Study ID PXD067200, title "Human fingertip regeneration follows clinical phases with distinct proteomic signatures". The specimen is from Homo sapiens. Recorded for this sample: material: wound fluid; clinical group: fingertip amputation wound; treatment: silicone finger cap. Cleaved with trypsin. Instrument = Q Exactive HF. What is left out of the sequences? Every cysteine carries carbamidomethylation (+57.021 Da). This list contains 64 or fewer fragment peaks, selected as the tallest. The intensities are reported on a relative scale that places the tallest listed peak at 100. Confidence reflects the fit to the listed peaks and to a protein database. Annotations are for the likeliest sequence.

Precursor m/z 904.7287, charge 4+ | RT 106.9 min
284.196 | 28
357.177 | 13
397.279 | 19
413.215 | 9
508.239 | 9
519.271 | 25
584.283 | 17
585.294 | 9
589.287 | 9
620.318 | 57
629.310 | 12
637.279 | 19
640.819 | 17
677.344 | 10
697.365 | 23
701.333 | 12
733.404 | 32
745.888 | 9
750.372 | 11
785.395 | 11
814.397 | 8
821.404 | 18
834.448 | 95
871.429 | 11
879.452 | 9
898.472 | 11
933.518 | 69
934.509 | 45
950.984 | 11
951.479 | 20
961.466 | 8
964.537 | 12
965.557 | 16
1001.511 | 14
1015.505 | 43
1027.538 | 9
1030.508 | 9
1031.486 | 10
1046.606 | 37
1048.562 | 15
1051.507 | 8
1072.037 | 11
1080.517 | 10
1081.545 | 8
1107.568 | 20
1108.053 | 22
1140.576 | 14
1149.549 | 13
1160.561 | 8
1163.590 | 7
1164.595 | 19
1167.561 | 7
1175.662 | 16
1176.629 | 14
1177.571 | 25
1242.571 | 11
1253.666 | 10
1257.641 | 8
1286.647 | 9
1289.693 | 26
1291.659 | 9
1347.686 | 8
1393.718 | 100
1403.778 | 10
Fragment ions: none made
Top candidate: no confident match